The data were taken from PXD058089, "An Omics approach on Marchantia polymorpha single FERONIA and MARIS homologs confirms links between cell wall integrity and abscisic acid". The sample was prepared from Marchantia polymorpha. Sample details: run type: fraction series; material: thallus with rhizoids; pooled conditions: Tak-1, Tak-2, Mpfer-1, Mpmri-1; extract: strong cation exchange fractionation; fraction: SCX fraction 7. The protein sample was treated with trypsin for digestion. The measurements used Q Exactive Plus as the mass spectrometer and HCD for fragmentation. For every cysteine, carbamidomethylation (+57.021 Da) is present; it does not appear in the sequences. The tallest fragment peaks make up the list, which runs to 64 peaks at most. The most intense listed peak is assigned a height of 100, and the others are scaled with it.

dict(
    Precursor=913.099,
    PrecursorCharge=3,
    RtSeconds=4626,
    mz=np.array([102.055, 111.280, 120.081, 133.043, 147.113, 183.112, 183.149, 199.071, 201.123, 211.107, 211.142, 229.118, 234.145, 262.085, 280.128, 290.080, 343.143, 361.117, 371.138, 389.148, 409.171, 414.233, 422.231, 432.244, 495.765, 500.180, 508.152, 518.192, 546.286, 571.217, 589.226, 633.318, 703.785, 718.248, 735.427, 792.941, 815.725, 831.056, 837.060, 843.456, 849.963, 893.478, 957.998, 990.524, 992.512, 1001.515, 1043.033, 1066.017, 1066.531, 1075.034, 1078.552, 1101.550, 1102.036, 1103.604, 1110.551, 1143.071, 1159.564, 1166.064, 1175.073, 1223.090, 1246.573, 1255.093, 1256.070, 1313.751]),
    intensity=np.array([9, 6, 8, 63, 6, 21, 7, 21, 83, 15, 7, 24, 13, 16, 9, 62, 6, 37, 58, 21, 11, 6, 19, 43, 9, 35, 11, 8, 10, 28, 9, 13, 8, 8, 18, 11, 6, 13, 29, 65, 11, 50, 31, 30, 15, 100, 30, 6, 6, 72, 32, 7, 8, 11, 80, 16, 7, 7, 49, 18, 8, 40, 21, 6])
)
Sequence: EVCEAM[Oxidation]SESNDRPIIFPLSNPTSK
Conf.: near certain, 99%
Modifications: oxidation on M6
Theoretical neutral mass: 2736.2735 Da
Residues the ladder does not order: E1-V2, P13-I14, P17-L18, P21-T22
Peak assignments: 1001.515 [y18++], 201.123 [a2], 1110.551 [y20++], 1075.034 [y19++], 843.456 [y8], 133.043 [imm(C(cam))], 290.080 [CE internal], 371.138 [b3-H2O], 893.478 [y16++], 1175.073 [y21++], 432.244 [y4], 1255.093 [y22++], 361.117 [CEA internal], 500.180 [b4-H2O], 1078.552 [y20-CH4SO++], 957.998 [y17++], 990.524 [y9], 1043.033 [y19-CH4SO++], 837.060 [y22+++], 571.217 [b5-H2O], 229.118 [b2], 389.148 [b3], 422.231 [y8++], 1223.090 [y22-CH4SO++], 735.427 [y13++], 1143.071 [y21-CH4SO++], 262.085 [CE-CO internal], 211.107 [b2-H2O], 992.512 [y18-H2O++], 633.318 [y6], 234.145 [y2], 1103.604 [y10], 849.963 [y15++], 508.152 [CEAM[Oxidation] internal], 792.941 [y14++], 546.286 [y5], 589.226 [b5], 495.765 [y9++], 102.055 [a1], 120.081 [imm(F)], 518.192 [b4], 718.248 [b6-H2O], 1102.036 [y20-NH3++], 1246.573 [y22-NH3++], 1166.064 [y21-H2O++], 183.149 [PI-CO internal], 211.142 [PI internal], 1101.550 [y20-H2O++], 414.233 [y4-H2O], 1313.751 [y12], 147.113 [y1]